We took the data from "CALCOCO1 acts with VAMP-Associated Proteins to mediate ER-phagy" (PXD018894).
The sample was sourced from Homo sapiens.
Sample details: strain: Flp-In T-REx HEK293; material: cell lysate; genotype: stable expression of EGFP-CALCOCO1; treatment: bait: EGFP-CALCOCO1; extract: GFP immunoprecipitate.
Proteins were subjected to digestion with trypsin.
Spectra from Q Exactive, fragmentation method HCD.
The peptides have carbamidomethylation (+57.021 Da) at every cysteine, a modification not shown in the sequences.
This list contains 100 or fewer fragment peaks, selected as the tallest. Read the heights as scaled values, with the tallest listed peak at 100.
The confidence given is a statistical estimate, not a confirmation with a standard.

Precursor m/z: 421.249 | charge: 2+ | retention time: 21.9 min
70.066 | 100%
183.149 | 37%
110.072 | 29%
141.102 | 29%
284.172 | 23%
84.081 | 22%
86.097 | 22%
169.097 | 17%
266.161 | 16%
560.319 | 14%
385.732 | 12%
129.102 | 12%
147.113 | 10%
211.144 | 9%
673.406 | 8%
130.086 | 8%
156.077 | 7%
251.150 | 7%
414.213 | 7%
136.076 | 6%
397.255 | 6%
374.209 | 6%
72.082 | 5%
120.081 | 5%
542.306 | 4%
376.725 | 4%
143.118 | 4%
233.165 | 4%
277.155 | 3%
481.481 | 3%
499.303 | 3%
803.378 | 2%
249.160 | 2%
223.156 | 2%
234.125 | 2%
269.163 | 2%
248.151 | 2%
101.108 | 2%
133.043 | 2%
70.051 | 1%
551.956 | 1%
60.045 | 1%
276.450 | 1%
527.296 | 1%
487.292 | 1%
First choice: APIYLHK (99%)
Modifications: none
Monoisotopic mass: 840.4858 Da
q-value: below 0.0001
Protein's organism: Homo sapiens
Peak identities: {"y1": 147.113, "y2": 284.172, "y3": 397.255, "y4": 560.319, "y5": 673.406, "y6++": 385.732, "b2": 169.097, "y1-H2O": 129.102, "y1-NH3": 130.086, "y2-H2O": 266.161, "y4-H2O": 542.306, "a2": 141.102, "int. PI-CO": 183.149, "int. PI": 211.144, "int. LH-CO": 223.156, "int. IY-CO": 249.160, "int. LH": 251.150, "int. IY": 277.155, "int. PIY": 374.209, "int. YLH": 414.213, "int. PIYL": 487.292, "int. IYLH": 527.296, "immonium P": 70.066, "immonium K-NH3": 84.081, "immonium L/I": 86.097, "immonium K": 101.108, "immonium H": 110.072, "immonium Y": 136.076}